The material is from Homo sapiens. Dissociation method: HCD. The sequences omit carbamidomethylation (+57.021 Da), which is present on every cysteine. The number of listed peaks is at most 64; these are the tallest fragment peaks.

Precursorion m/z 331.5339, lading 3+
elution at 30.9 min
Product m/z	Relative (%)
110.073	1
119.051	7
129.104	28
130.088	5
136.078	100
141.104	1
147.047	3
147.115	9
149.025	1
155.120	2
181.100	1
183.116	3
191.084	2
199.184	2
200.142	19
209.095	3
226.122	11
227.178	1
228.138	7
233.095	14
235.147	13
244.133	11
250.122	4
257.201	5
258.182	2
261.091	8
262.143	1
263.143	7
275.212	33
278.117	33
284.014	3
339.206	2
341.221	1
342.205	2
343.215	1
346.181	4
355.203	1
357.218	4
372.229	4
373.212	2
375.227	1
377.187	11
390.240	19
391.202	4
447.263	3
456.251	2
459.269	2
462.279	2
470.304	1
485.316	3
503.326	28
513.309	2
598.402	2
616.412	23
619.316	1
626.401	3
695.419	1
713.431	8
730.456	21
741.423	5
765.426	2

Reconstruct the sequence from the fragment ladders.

Taking the precursor at m/z 331.5339 with its charge of 3+, we get a neutral mass of 991.580 Da.

In the y series, reading runs from the C-terminus and begins at water plus a proton (19.018):
y1 147.115: +128.097 = K
y2 275.212: +128.097 = K
y3 390.240: +115.028 = D
y4 503.326: +113.086 = L/I
y5 616.412: +113.086 = L/I
y6 730.456: +114.044 = N
Gap from the last y ion to MH+: 262.13 = tentatively V + Y, order unknown

Reading from the N-terminal end, the b series starts at a proton (1.007):
b2 263.143: +262.136 = tentatively V + Y, order unknown
b3 377.187: +114.044 = N

These singly charged ions give only part of the sequence: [gap 262.136]NLLDKK. Each L may be isoleucine.

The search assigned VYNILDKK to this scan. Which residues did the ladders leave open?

262.136: VY, 262.132 by calculation
Whole peptide: calculated 991.570 Da, measured 991.580.

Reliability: confident
Peak labels: 129.104 is y1-H2O, 130.088 is y1-NH3, 136.078 is imm Y, 147.115 is y1, 199.184 is internal IL-CO, 200.142 is internal NI-CO, 227.178 is internal IL, 228.138 is internal NI, 235.147 is a2, 244.133 is internal DK, 250.122 is internal YN-CO, 257.201 is y2-H2O, 258.182 is y2-NH3, 263.143 is b2, 275.212 is y2, 278.117 is internal YN, 341.221 is internal NIL, 342.205 is internal ILD, 357.218 is y6-NH3^2, 372.229 is y3-H2O, 373.212 is y3-NH3, 377.187 is b3, 390.240 is y3, 391.202 is internal YNI, 447.263 is y7^2, 456.251 is internal NILD, 470.304 is internal ILDK, 485.316 is y4-H2O, 503.326 is y4, 598.402 is y5-H2O, 616.412 is y5, 713.431 is y6-NH3, 730.456 is y6